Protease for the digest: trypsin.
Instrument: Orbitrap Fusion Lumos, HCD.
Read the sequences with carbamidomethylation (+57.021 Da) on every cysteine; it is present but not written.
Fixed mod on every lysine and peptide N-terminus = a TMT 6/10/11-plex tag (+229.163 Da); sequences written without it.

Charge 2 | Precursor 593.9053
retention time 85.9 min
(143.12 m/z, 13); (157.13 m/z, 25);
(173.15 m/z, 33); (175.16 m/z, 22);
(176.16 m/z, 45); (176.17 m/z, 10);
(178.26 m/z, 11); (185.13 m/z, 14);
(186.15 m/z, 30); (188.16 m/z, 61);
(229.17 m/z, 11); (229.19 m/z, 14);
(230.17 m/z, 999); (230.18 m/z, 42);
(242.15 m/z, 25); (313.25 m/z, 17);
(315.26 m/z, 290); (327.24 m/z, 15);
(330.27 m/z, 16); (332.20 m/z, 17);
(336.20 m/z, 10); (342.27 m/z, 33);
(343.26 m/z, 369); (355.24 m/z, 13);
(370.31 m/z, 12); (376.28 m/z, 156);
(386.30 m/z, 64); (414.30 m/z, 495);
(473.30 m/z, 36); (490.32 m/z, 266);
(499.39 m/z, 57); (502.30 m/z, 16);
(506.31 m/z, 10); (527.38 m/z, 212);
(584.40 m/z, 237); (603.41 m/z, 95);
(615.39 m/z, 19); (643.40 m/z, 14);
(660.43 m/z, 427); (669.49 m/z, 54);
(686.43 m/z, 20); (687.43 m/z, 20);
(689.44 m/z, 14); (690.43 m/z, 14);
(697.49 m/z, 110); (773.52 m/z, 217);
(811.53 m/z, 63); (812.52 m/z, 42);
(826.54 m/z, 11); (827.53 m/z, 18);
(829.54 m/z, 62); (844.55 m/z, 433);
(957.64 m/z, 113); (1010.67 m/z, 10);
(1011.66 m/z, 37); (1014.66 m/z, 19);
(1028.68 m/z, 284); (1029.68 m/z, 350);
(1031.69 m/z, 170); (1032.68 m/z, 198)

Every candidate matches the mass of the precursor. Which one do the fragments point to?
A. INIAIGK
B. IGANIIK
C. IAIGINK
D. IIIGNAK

C, IAIGINK. For the b and y ions, the match counts are 4 for A, 4 for B, 12 for C and 4 for D.

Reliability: confident, 99%
Assigned peaks: 376.28 [y1] | 490.32 [y2] | 603.41 [y3] | 660.43 [y4] | 773.52 [y5] | 844.55 [y6] | 343.26 [b1] | 414.30 [b2] | 527.38 [b3] | 584.40 [b4] | 697.49 [b5] | 811.53 [b6] | 473.30 [y2-NH3] | 643.40 [y4-NH3] | 827.53 [y6-NH3] | 315.26 [a1] | 386.30 [a2] | 499.39 [a3] | 669.49 [a5] | 157.13 [internal-AI-CO] | 185.13 [internal-AI] | 242.15 [internal-AIG] | 355.24 [internal-AIGI] | 230.17 [intact tag]